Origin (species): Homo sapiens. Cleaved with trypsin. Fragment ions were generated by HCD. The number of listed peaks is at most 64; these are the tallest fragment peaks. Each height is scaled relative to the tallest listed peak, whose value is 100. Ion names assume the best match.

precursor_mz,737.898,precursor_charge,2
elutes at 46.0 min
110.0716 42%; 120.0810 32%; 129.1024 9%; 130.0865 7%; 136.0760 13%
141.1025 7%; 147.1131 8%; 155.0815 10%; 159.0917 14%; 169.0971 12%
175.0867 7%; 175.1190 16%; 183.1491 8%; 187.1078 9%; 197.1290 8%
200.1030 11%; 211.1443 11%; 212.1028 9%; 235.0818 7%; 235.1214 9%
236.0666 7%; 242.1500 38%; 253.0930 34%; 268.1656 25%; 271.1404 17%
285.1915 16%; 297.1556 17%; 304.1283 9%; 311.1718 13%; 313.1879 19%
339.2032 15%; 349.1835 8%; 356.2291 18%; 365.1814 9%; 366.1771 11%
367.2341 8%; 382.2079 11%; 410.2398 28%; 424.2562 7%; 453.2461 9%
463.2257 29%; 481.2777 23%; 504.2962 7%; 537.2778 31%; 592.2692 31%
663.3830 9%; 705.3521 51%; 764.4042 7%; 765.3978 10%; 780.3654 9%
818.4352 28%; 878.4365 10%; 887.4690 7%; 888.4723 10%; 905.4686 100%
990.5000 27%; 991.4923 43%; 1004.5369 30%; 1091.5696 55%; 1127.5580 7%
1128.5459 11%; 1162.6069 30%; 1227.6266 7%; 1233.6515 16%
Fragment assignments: [(175.1190, "y1"), (349.1835, "y3"), (463.2257, "y4"), (592.2692, "y5"), (705.3521, "y6"), (818.4352, "y7"), (905.4686, "y8"), (1004.5369, "y9"), (1091.5696, "y10"), (1162.6069, "y11"), (1233.6515, "y12"), (242.1500, "b3"), (313.1879, "b4"), (537.2778, "y10-H2O++"), (285.1915, "a4"), (169.0971, "internal SV-H2O"), (187.1078, "internal SV")]
Suggested sequence: AGIAASVSILENSSR, secure, 99%
Modifications: none | Formula: C61H107N19O23 | Calculated monoisotopic mass: 1473.7787 Da | Bond coverage: 11 of 14 | Taxon: Homo sapiens | Observed mass: 1473.781 Da